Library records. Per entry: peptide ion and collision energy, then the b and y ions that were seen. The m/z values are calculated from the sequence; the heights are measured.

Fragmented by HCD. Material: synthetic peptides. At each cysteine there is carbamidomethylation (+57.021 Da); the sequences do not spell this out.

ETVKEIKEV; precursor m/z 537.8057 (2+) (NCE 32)
- 118.086 | 24 (y1)
- 231.098 | 33 (b2)
- 247.129 | 16 (y2)
- 330.166 | 6 (b3)
- 373.226 | 19 (y6++)
- 375.224 | 40 (y3)
- 414.745 | 13 (b7++)
- 422.761 | 21 (y7++)
- 458.261 | 18 (b4)
- 473.284 | 28 (y8++)
- 479.266 | 100 (b8++)
- 587.304 | 55 (b5)
- 617.350 | 21 (y5)
- 700.388 | 54 (b6)
- 745.445 | 55 (y6)
- 828.483 | 18 (b7)
- 844.514 | 24 (y7)
- 945.562 | 4 (y8)
- 957.525 | 10 (b8)

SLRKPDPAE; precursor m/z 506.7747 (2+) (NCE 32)
- 148.060 | 10 (y1)
- 219.098 | 9 (y2)
- 316.150 | 52 (y3)
- 349.203 | 14 (b6++)
- 357.224 | 8 (b3)
- 397.730 | 12 (b7++)
- 433.248 | 39 (b8++)
- 485.319 | 9 (b4)
- 528.230 | 3 (y5)
- 697.399 | 100 (b6)
- 865.489 | 3 (b8)

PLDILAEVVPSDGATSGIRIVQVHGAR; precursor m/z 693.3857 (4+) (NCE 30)
- 211.144 | 3 (b2)
- 326.171 | 8 (b3)
- 439.255 | 6 (b4)
- 552.339 | 6 (b5)
- 607.662 | 39 (y18+++)
- 623.376 | 5 (b6)
- 640.685 | 5 (y19+++)
- 646.881 | 3 (y12++)
- 697.405 | 6 (y13++)
- 752.419 | 22 (b7)
- 761.434 | 14 (y15++)
- 818.948 | 11 (y16++)
- 851.487 | 13 (b8)
- 862.464 | 19 (y17++)
- 910.990 | 100 (y18++)
- 950.556 | 2 (b9)
- 960.524 | 6 (y19++)

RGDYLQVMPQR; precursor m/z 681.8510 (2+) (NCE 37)
- 175.119 | 100 (y1)
- 214.130 | 3 (b2)
- 303.156 | 5 (b5++)
- 329.157 | 85 (b3)
- 367.185 | 13 (b6++)
- 400.230 | 39 (y3)
- 492.220 | 15 (b4)
- 531.271 | 21 (y4)
- 605.304 | 23 (b5)
- 630.339 | 18 (y5)
- 733.363 | 47 (b6)
- 758.398 | 27 (y6)
- 832.431 | 45 (b7)
- 871.482 | 23 (y7)
- 963.472 | 56 (b8)
- 1034.545 | 63 (y8)
- 1060.524 | 5 (b9)
- 1149.572 | 8 (y9)
- 1188.583 | 16 (b10)
- 1206.594 | 34 (y10)

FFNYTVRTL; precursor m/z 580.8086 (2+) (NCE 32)
- 132.102 | 1 (y1)
- 233.150 | 2 (y2)
- 295.144 | 18 (b2)
- 389.251 | 9 (y3)
- 409.187 | 9 (b3)
- 488.319 | 16 (y4)
- 589.367 | 40 (y5)
- 752.430 | 40 (y6)
- 866.473 | 100 (y7)
- 928.468 | 1 (b7)
- 1013.541 | 15 (y8)

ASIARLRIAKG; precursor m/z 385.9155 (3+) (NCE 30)
- 159.076 | 6 (b2)
- 204.134 | 4 (y2)
- 272.160 | 7 (b3)
- 275.171 | 2 (y3)
- 384.746 | 4 (b7++)
- 407.275 | 1 (y7++)
- 441.288 | 5 (b8++)
- 442.793 | 13 (y8++)
- 476.806 | 9 (b9++)
- 499.335 | 34 (y9++)
- 540.854 | 9 (b10++)
- 542.851 | 100 (y10++)
- 657.441 | 2 (y6)

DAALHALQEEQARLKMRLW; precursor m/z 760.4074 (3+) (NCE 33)
- 187.071 | 41 (b2)
- 205.097 | 3 (y1)
- 258.108 | 78 (b3)
- 318.181 | 2 (y2)
- 371.193 | 6 (b4)
- 474.282 | 2 (y3)
- 508.251 | 20 (b5)
- 537.324 | 1 (y8++)
- 579.289 | 15 (b6)
- 601.353 | 10 (y9++)
- 605.323 | 2 (y4)
- 665.874 | 12 (y10++)
- 692.373 | 7 (b7)
- 730.396 | 10 (y11++)
- 733.418 | 2 (y5)
- 794.425 | 24 (y12++)
- 820.431 | 1 (b8)
- 846.502 | 3 (y6)
- 850.967 | 53 (y13++)
- 886.485 | 100 (y14++)
- 955.015 | 69 (y15++)
- 1011.557 | 10 (y16++)
- 1047.075 | 4 (y17++)

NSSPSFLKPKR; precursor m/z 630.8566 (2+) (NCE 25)
- 175.119 | 29 (y1)
- 202.082 | 46 (b2)
- 289.114 | 17 (b3)
- 400.267 | 44 (y3)
- 473.199 | 4 (b5)
- 486.803 | 100 (y8++)
- 528.362 | 17 (y4)
- 530.319 | 77 (y9++)
- 573.835 | 27 (y10++)
- 620.267 | 4 (b6)
- 641.446 | 12 (y5)
- 733.352 | 10 (b7)
- 788.514 | 8 (y6)
- 861.446 | 8 (b8)
- 875.546 | 10 (y7)
- 972.599 | 92 (y8)
- 1059.631 | 10 (y9)
- 1086.594 | 12 (b10)